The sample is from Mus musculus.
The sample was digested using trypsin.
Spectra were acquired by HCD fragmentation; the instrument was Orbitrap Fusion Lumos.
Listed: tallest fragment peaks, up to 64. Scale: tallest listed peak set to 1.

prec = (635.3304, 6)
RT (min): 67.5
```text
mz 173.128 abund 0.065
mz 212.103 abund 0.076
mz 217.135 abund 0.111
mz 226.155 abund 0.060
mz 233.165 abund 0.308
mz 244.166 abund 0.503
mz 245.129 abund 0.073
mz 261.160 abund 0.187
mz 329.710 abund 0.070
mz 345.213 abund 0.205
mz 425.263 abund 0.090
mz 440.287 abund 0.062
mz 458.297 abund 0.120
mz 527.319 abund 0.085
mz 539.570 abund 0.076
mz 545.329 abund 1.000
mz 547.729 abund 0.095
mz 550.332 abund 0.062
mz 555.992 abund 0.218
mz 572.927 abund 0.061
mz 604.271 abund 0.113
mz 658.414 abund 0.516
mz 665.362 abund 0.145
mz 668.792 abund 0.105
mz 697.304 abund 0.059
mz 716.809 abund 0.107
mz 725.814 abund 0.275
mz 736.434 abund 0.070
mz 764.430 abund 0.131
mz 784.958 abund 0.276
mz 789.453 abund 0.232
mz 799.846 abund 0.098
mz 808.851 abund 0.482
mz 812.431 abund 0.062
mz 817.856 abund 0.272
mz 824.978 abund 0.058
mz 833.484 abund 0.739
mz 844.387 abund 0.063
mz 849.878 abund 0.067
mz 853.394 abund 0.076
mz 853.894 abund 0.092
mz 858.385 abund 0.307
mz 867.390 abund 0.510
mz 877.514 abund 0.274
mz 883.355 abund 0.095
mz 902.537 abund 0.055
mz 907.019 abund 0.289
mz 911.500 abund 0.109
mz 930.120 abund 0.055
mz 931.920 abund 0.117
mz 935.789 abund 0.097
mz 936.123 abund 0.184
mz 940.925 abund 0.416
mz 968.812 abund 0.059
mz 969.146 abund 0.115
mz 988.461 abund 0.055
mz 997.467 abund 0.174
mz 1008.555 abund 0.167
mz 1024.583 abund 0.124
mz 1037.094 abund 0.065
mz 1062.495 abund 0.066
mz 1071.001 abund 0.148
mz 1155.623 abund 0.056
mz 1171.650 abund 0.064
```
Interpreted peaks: 244.17 y2+ +PK; 345.21 y3+ +T; 458.30 y4+ +L; 545.33 y5+ +S; 658.41 y6+ +I; 329.71 y6++; 789.45 y7+ +M; 902.54 y8+ +L; 736.43 y13++; 784.96 y14++ +P; 833.48 y15++ +P; 555.99 y15+++; 907.02 y16++ +F; 1037.09 y18++ +FI; 883.36 b7+; 547.73 b9++ +PN; 604.27 b10++ +L; 668.79 b11++ +E; 697.30 b12++ +G; 725.81 b13++ +G; 817.86 b15++ +PS; 867.39 b16++ +V; 940.93 b17++ +F; 997.47 b18++ +I; 1071.00 b19++ +F; 935.79 b25+++; 968.81 b26+++ +V; 226.16 y2-H2O+; 440.29 y4-H2O+; 527.32 y5-H2O+; 824.98 y15-NH3++; 716.81 b13-H2O++; 808.85 b15-H2O++; 858.39 b16-H2O++; 931.92 b17-H2O++; 988.46 b18-H2O++; 1062.50 b19-NH3++; 212.10 PN internal; 217.14 FP-CO internal; 233.17 FI-CO internal; 245.13 FP internal; 261.16 FI internal; 550.33 PPNIK internal; 665.36 PPNIKD internal; 936.12 b25+++ iso1; 969.15 b26+++ iso1
Match: EC(+57.02)HKC(+57.02)PAPNLEGGPSVFIFPPNIKDVLMISLTPK isolated at M+1
Probability correct: 0.99
Runners-up: n/a
Mods: carbamidomethylation on C2 and carbamidomethylation on C5; Calculated monoisotopic mass: 3804.9405 Da; Bond coverage: 21 of 33; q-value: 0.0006; Observed mass: 3805.939 Da (M+1 peak)